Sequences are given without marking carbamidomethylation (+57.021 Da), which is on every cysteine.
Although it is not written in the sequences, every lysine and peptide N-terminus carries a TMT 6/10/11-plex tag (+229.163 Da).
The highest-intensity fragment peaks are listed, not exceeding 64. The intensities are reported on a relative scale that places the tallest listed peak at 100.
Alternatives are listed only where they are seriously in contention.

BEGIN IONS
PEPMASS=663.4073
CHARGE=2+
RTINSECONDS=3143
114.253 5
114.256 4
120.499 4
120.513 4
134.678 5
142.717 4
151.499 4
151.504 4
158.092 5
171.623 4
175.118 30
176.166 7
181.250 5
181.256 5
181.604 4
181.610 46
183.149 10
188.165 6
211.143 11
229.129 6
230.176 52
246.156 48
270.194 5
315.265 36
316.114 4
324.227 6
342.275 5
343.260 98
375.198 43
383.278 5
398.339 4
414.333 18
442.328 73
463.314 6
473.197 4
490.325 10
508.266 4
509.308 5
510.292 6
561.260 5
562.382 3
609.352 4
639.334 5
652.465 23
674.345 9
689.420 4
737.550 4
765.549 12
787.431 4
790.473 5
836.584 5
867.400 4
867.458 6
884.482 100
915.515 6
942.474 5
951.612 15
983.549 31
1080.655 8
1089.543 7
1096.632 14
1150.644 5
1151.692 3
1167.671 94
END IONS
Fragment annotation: 884.48 -> y8, 343.26 -> b1, 442.33 -> b2, 246.16 -> y2, 375.20 -> y3, 315.27 -> a1, 983.55 -> y9, 175.12 -> y1, 652.47 -> b4, 414.33 -> a2, 951.61 -> b7, 765.55 -> b5, 211.14 -> internal PI, 183.15 -> internal PI-CO, 674.35 -> y6, 1080.66 -> b8, 229.13 -> y2-NH3, 510.29 -> internal PIIAD, 867.46 -> y8-NH3, 324.23 -> internal PII, 836.58 -> b6, 158.09 -> y1-NH3, 639.33 -> internal PIIADE, 561.26 -> y5, 737.55 -> a5, 787.43 -> y7, 316.11 -> internal ADE, 473.20 -> y4-NH3, 1151.69 -> b9
Likeliest peptide: LVPIIADEAR
Estimated confidence: 0.99
Chemical formula: C57[13C]4H105N14[15N]O17; Calculated mass: 1324.7917 Da; Mass error: +6.3 ppm; Observed mass: 1324.800 Da

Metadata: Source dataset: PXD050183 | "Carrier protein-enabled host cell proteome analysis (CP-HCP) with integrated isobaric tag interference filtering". The sample under study is from Escherichia coli. The sample: strain: DH5-alpha; material: cell lysate digest; medium: LB broth. The protease here was trypsin. Instrument: Orbitrap Fusion; fragmentation: HCD.